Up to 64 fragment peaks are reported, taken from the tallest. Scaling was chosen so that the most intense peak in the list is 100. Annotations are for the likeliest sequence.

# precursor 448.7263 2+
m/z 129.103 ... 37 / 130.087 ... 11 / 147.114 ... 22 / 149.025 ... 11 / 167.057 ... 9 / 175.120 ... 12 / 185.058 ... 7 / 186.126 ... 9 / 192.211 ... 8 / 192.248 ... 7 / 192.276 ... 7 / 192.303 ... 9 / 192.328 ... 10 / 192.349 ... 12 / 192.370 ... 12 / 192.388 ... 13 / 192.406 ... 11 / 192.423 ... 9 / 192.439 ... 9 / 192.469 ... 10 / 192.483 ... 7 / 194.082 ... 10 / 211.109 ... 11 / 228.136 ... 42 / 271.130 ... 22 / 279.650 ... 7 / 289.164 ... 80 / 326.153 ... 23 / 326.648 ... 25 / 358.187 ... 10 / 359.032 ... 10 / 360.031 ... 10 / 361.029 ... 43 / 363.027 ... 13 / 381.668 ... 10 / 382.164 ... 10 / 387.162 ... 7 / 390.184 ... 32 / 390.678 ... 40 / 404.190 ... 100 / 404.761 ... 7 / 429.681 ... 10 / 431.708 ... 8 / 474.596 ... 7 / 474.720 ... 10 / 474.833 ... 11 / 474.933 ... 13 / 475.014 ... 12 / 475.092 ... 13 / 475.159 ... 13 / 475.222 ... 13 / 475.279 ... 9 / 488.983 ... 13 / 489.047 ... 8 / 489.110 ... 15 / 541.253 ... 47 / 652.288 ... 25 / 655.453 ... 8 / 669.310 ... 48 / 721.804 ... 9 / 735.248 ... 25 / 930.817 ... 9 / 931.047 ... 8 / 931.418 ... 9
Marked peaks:
175.120 → y1 +R
289.164 → y3 +GG
404.190 → y4 +N(deam)
541.253 → y5 +H
271.130 → y5(2+)
669.310 → y6 +Q
228.136 → b2 +VQ
387.162 → y4-17
652.288 → y6-17
326.648 → y6-17(2+)
390.678 → y7-17(2+)
211.109 → b2-17
Call: VQQHN(deam)GGR
Probability correct: 99%
PTMs: deamidation on N5
Calculated mass: 895.4260 Da
Precursor mass error: +13.4 ppm
From protein: Structure-specific endonuclease subunit SLX1 (SLX1A, Q9BQ83)
Position in protein: 42-49
Taxon: Homo sapiens
Precursor neutral mass: 895.438 Da

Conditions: organism=Homo sapiens. Enzymatic digestion was performed using trypsin. Instrument: Q Exactive (fragmentation by HCD).